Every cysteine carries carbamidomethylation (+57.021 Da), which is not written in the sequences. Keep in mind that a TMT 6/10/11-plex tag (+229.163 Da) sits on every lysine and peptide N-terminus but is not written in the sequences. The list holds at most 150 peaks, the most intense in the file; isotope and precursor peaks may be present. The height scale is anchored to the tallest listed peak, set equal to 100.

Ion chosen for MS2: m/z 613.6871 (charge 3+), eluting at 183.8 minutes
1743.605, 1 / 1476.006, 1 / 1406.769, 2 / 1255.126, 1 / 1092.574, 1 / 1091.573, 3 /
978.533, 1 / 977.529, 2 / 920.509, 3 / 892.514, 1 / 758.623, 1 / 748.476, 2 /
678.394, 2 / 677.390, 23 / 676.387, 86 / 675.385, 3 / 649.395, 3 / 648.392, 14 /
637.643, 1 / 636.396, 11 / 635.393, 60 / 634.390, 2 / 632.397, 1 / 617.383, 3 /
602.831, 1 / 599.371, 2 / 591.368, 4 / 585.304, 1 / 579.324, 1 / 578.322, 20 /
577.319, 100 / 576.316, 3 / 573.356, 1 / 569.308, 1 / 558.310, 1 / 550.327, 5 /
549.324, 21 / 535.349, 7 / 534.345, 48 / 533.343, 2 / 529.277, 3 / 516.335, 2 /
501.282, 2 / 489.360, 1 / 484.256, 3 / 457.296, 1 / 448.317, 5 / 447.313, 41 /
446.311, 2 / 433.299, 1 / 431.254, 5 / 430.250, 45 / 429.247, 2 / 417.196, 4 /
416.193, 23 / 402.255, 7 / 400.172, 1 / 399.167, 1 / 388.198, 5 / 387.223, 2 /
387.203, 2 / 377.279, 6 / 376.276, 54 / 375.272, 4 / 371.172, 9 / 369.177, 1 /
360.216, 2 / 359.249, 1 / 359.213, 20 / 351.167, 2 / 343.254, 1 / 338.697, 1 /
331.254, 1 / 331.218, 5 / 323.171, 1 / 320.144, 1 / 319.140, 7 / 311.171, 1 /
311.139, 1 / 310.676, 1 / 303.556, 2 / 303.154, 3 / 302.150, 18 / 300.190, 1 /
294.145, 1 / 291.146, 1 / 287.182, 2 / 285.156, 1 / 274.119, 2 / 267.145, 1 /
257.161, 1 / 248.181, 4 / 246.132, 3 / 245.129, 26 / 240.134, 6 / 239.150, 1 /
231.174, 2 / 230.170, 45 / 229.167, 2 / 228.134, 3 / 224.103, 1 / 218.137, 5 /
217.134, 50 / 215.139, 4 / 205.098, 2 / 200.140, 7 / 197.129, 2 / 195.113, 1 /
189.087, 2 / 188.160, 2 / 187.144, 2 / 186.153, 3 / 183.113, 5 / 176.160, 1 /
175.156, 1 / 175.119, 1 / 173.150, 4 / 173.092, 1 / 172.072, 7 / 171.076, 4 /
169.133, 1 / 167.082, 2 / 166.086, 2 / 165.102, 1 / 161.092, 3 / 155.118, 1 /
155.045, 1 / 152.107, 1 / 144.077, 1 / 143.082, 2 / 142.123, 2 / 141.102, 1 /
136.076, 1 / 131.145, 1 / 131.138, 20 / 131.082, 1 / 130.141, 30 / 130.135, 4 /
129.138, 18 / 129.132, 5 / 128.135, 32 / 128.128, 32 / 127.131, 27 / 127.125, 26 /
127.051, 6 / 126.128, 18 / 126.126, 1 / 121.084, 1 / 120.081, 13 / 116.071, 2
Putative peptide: EAFVPFGNITSAK (prob. 0.99)
PTMs: only the fixed ones
Explained intensity: 89%
Measured neutral mass: 1838.039 Da
Peaks accounted for: {"120.081": "imm F", "121.084": "imm F M+1", "126.126": "tag reporter", "126.128": "tag reporter", "127.125": "tag reporter", "127.131": "tag reporter", "128.128": "tag reporter", "128.135": "tag reporter", "129.132": "tag reporter", "129.138": "tag reporter", "130.135": "tag reporter", "130.141": "tag reporter", "131.138": "tag reporter", "131.145": "tag reporter", "144.077": "internal-GN-CO", "161.092": "internal-TS-CO", "169.133": "internal-VP-CO", "171.076": "internal-TS-H2O", "172.072": "internal-GN", "187.144": "internal-IT-CO", "189.087": "internal-TS", "197.129": "internal-VP", "200.140": "internal-NI-CO", "205.098": "internal-FG", "215.139": "internal-IT", "217.134": "internal-PF-CO", "218.137": "internal-PF-CO M+1", "228.134": "internal-NI", "230.170": "cleaved tag", "231.174": "cleaved tag M+1", "245.129": "internal-PF", "246.132": "internal-PF M+1", "285.156": "internal-GNI", "302.150": "internal-PFG", "303.154": "internal-PFG M+1", "319.140": "internal-FGN", "320.144": "internal-FGN M+1", "331.218": "a1", "359.213": "b1", "359.249": "y1-NH3", "360.216": "b1 M+1", "376.276": "y1", "377.279": "y1 M+1", "402.255": "a2", "416.193": "internal-PFGN", "417.196": "internal-PFGN M+1", "430.250": "b2", "431.254": "b2 M+1", "447.313": "y2", "448.317": "y2 M+1", "516.335": "y3-H2O", "529.277": "internal-PFGNI", "534.345": "y3", "535.349": "y3 M+1", "549.324": "a3", "550.327": "a3 M+1", "577.319": "b3", "578.322": "b3 M+1", "579.324": "b3 M+2", "617.383": "y4-H2O", "635.393": "y4", "636.396": "y4 M+1", "648.392": "a4", "649.395": "a4 M+1", "676.387": "b4", "677.390": "b4 M+1", "678.394": "b4 M+2", "748.476": "y5", "892.514": "a6", "920.509": "b6", "977.529": "b7", "978.533": "b7 M+1", "1091.573": "b8", "1092.574": "b8 M+1"}

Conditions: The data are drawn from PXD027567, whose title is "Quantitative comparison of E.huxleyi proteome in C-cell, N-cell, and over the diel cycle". Organism: Emiliania huxleyi. Quantitative TMT proteomics of whole-cell Emiliania huxleyi proteome over a 24 hour light/dark cycle, and comparing calcifying C-cells with non-calcifying N-cells. The design samples time points across the diel cycle. Digestion was done with trypsin. Acquisition: HCD on Q Exactive HF.